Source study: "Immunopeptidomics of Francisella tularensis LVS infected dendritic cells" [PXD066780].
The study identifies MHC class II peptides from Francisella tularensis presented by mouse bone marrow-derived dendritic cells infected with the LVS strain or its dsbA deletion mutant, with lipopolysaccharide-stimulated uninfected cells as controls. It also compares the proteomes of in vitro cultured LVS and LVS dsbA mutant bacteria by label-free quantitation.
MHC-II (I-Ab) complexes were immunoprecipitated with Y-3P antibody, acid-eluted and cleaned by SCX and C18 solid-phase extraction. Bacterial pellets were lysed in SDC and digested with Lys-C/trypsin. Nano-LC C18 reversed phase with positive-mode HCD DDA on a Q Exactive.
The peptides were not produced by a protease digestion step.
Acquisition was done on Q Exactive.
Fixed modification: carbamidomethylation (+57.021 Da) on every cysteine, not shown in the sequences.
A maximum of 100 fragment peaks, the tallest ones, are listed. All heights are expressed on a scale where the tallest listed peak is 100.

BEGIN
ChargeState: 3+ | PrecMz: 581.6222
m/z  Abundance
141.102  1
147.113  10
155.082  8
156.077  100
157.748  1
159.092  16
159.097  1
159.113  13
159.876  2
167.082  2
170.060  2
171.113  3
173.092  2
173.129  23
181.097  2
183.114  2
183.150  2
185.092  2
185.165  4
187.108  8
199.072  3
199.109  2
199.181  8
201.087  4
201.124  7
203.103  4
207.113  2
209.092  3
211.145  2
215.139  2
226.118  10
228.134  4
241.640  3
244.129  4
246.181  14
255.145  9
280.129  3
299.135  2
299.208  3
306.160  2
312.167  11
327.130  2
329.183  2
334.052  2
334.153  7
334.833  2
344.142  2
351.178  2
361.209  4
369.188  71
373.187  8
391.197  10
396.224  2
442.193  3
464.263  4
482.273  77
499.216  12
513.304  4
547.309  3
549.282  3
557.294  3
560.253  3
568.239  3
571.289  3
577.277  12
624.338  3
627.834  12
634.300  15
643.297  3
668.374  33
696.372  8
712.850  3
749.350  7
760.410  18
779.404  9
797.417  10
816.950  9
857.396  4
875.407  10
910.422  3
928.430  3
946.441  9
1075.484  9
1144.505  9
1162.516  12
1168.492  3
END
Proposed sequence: DKFWGPSGAESVIGGVH (99%)
Modifications: none | Formula: C79H115N21O24 | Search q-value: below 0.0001 | Source protein: Glypican-1 (Gpc1, Q9QZF2) | Location: 301-317 | Observed mass: 1741.845 Da
Ions assigned:
155.08	internal-GP
156.08	y1
159.09	immonium W
159.11	internal-SV-CO
167.08	internal-PS-H2O
171.11	internal-IG
173.09	internal-AE-CO
185.09	internal-PS
187.11	internal-SV
201.09	internal-AE
226.12	b2-H2O
228.13	internal-IGG
241.64	y5^2
244.13	b2
255.15	y2
299.14	internal-GPSG
306.16	internal-FW-CO
312.17	y3
334.15	internal-FW
351.18	y4-H2O
369.19	y4
373.19	b3-H2O
391.20	b3
442.19	internal-PSGAE
482.27	y5
549.28	a4
560.25	b4-NH3
577.28	b4
634.30	b5
668.37	y7
779.40	y8-H2O
797.42	y8
857.40	b8-H2O
875.41	b8
928.43	b9-H2O
946.44	b9
1075.48	b10
1144.51	b11-H2O
1162.52	b11